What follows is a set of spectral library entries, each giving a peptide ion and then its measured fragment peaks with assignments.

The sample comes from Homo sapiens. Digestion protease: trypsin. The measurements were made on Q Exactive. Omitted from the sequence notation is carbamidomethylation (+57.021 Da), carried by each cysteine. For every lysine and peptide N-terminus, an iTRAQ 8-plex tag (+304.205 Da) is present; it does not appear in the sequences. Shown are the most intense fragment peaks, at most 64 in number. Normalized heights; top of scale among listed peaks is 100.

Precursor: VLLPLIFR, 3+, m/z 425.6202
112.087	2	immonium R-NH3
139.087	3	?
141.093	7	?
141.102	3	?
143.100	8	?
145.100	4	?
145.110	4	?
147.109	7	?
149.117	2	?
153.108	7	?
158.092	7	y1-NH3
160.087	2	?
161.110	1	?
162.094	2	?
175.119	24	y1
183.149	30	LP-CO internal
190.097	6	?
199.180	5	LL-CO internal
201.182	2	?
203.183	2	?
211.144	33	LP internal
215.128	7	?
219.195	2	?
227.175	3	LL internal
233.165	5	IF-CO internal
261.159	3	IF internal
262.155	1	?
304.227	5	?
305.161	12	y2-NH3
305.209	14	?
322.187	8	y2
323.209	6	y5++
324.228	8	LLP internal
376.283	14	a1
403.278	6	?
404.278	100	b1
418.245	4	y3-NH3
435.272	25	y3
489.368	8	a2
516.364	3	?
517.362	49	b2
548.356	25	y4
628.383	4	y5-NH3
630.450	4	b3
645.408	61	y5
758.489	3	y6
Conf.: almost certain

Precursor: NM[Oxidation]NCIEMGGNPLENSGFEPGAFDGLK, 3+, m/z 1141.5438
104.053	10	immonium M
110.072	11	?
138.055	15	?
139.087	16	?
141.093	26	?
141.102	14	?
143.100	33	?
145.100	25	?
145.111	12	?
147.109	33	?
149.116	9	?
155.081	31	?
159.104	12	?
160.088	10	?
162.094	9	?
163.098	10	?
175.119	14	?
183.149	61	?
201.183	71	?
202.082	16	?
203.184	36	?
205.191	17	?
211.144	40	?
219.193	48	?
221.194	19	?
223.201	12	?
226.119	36	PGA internal
229.094	13	GGN internal
255.087	12	?
305.208	25	?
337.150	9	?
340.186	44	PLE internal
345.191	10	?
376.245	15	?
388.247	11	?
404.279	14	?
418.295	19	?
419.251	35	b1
451.315	100	y1
452.274	10	?
454.232	24	?
488.213	25	PGAFD internal
505.326	12	?
541.748	12	?
554.818	33	y8++
564.396	14	y2
576.363	20	?
609.333	12	?
621.420	82	y3
630.323	10	?
647.403	19	?
736.452	27	y4
804.426	11	?
840.353	15	b4
883.515	25	y5
953.444	24	b5
1011.575	13	y7
1018.496	17	?
1082.485	35	b6
1108.628	77	y8
1213.528	14	b7
1217.676	11	?
1377.626	15	?
1441.606	24	b10
Conf.: almost certain

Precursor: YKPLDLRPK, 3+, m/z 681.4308
101.071	7	?
102.055	7	?
110.072	42	?
133.043	7	?
136.076	13	immonium Y
139.087	17	?
141.093	29	?
141.103	10	?
143.100	38	?
145.100	45	?
145.110	21	?
147.109	29	?
149.117	14	?
153.108	6	?
157.097	10	?
158.081	9	?
159.104	16	?
160.088	45	?
161.111	21	?
162.095	48	?
163.098	70	?
163.111	29	?
165.117	7	?
171.076	12	?
175.119	24	?
176.112	6	?
183.149	7	?
201.183	100	?
203.184	45	?
205.190	26	?
219.193	54	?
221.194	21	?
223.201	14	?
253.166	17	?
259.092	6	?
270.193	8	?
304.161	6	?
304.228	6	?
305.208	31	?
323.220	15	?
335.223	9	?
336.221	15	?
362.229	6	?
376.245	9	?
409.280	66	y4++
410.289	6	?
418.296	12	?
434.253	8	?
440.277	8	a1
451.315	33	y1
461.301	8	?
468.273	20	b1
513.354	9	?
548.370	26	y2
630.392	6	?
631.402	14	?
719.418	11	?
725.394	12	?
817.554	22	y4
853.446	7	?
869.551	14	?
900.575	7	b2
1142.720	15	y7
1225.733	11	b5
Conf.: almost certain

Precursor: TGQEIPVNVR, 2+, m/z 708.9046
110.072	66	?
127.087	15	?
139.087	16	?
141.093	37	?
143.083	19	?
143.100	32	?
145.100	27	?
145.111	18	?
147.110	36	?
159.104	18	?
160.088	35	?
162.095	36	?
163.098	47	?
163.111	18	?
171.076	37	?
175.119	77	y1
201.183	79	?
203.184	52	?
205.190	20	?
212.103	14	?
219.193	32	?
221.194	28	?
233.058	14	?
261.054	100	?
263.061	99	?
265.067	43	?
283.129	51	?
285.136	51	?
287.142	24	?
305.208	24	?
311.171	25	?
349.161	14	?
359.211	30	?
362.229	24	?
374.138	22	?
376.144	24	?
388.245	26	?
406.257	20	b1
451.314	60	?
456.248	15	?
463.278	16	b2
464.760	23	?
478.205	15	?
506.733	14	?
555.255	36	?
564.329	23	?
567.325	22	y5-NH3
580.358	34	?
584.352	56	y5
614.289	20	?
697.435	30	y6
699.906	17	p-H2O++
717.416	25	?
720.381	39	b4
734.394	29	?
819.485	15	?
833.466	19	b5
847.481	18	?
928.509	50	?
1011.561	35	y9
1012.447	22	?
1013.492	14	?
1112.608	74	?
1114.596	30	?
Conf.: almost certain